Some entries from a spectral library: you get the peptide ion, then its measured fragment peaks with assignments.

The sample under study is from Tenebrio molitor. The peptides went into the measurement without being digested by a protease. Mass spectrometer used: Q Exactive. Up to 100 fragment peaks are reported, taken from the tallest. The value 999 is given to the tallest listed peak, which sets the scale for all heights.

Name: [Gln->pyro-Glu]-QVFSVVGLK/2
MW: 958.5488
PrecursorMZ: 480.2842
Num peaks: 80
72.082 261 Imm-V
78.968 59
84.082 21 Imm-K-NH3
85.011 82
86.097 317 Imm-L/I
97.065 72
104.983 26
109.065 26
113.060 65
118.999 25
120.081 999 Imm-F
123.081 445
129.102 62 y1-H2O
130.087 47 y1-NH3
134.994 433
136.076 48
139.075 46
139.124 182
147.113 101 y1
150.988 18
155.107 28
159.092 16
166.086 43
169.086 29
180.102 50
183.113 134 a2
183.149 28
189.113 11
192.999 158
195.138 12
207.113 51 internal FS-CO
210.026 36
211.009 76
211.108 19 b2
211.144 49
212.041 48
217.097 19 internal FS-H2O
225.025 16
225.110 10
235.108 31 internal FS
241.108 11
245.139 24
251.076 10
251.126 19
251.164 76
260.197 15 y2
265.056 13
265.143 11
268.166 103
268.979 17
281.137 15
281.221 10
310.213 19
312.192 14
316.166 26
317.219 161 y3
331.187 12
339.239 58
353.254 21
358.176 41 b3
361.732 11
365.849 10
367.235 106
381.250 35
416.287 149 y4
421.150 12
427.198 119 b4-H2O
435.298 43
445.208 25 b4
452.324 111
463.198 22
515.356 124 y5
526.266 15 b5-H2O
602.388 415 y6
728.369 21
749.456 89 y7
793.404 23
959.378 237
961.473 566
1053.531 29
Estimated probability: 0.99